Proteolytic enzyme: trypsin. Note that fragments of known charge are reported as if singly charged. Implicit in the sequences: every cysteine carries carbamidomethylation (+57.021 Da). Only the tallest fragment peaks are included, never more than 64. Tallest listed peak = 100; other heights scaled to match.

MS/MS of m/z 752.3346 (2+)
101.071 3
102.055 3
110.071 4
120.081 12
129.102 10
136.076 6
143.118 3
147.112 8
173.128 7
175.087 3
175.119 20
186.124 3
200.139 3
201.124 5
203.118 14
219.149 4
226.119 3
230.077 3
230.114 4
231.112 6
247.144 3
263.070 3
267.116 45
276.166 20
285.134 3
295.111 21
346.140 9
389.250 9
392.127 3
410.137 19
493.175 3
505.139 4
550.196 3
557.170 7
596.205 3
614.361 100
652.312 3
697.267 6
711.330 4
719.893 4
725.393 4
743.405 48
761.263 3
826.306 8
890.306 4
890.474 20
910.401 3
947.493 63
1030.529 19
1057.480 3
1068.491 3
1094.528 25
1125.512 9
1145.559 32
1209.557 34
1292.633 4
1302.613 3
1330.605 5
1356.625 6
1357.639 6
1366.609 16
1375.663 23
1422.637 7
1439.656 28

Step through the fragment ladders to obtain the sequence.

Precursor record: m/z 752.3346 | charge 2+ | neutral mass 1502.655 Da.

y-ion series, C-terminus onward, starting at 19.018 (water plus a proton):
y1 175.119: +156.101 = R
y2 276.166: +101.047 = T
y3 389.250: +113.084 = L/I
y5 614.361: +225.111 = a gap that fits P + Q (order open)
y6 743.405: +129.044 = E
y7 890.474: +147.069 = F
y8 947.493: +57.019 = G
y9 1094.528: +147.035 = M(+15.99)
y10 1209.557: +115.029 = D
y11 1356.625: +147.068 = F
Subtracting the last y ion from MH+: 147.04 = M(+15.99)

b series, read from the N-terminus, starting from a proton (1.007):
b2 295.111: +294.104 = a gap that fits F + M(+15.99), or M + Y (order open)
b3 410.137: +115.026 = D
b4 557.170: +147.033 = M(+15.99)
b6 761.263: +204.093 = a gap that fits F + G (order open)
b7 890.306: +129.043 = E

Combined: M(+15.99)FDM(+15.99)GFE[225.111]LTR. These steps give only the mass of each gap. L is written for L/I.

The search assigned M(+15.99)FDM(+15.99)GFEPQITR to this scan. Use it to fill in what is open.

225.111: PQ, 225.111 by calculation
Whole peptide: calculated 1502.653 Da, measured 1502.655.

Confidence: secure, 99%
Fragment matches:
| m/z | ion |
|---|---|
| 101.07 | imm Q |
| 102.06 | imm E |
| 120.08 | imm F |
| 175.12 | y1 |
| 226.12 | PQ internal |
| 231.11 | b2-CH4SO |
| 263.07 | DM(+15.99) internal |
| 267.12 | a2 |
| 276.17 | y2 |
| 295.11 | b2 |
| 346.14 | b3-CH4SO |
| 389.25 | y3 |
| 392.13 | b3-H2O |
| 410.14 | b3 |
| 493.18 | b4-CH4SO |
| 550.20 | b5-CH4SO |
| 557.17 | b4 |
| 614.36 | y5 |
| 697.27 | b6-CH4SO |
| 725.39 | y6-H2O |
| 743.41 | y6 |
| 761.26 | b6 |
| 826.31 | b7-CH4SO |
| 890.31 | b7 |
| 890.47 | y7 |
| 947.49 | y8 |
| 1030.53 | y9-CH4SO |
| 1094.53 | y9 |
| 1145.56 | y10-CH4SO |
| 1209.56 | y10 |
| 1292.63 | y11-CH4SO |
| 1356.63 | y11 |
| 1357.64 | y11 M+1 |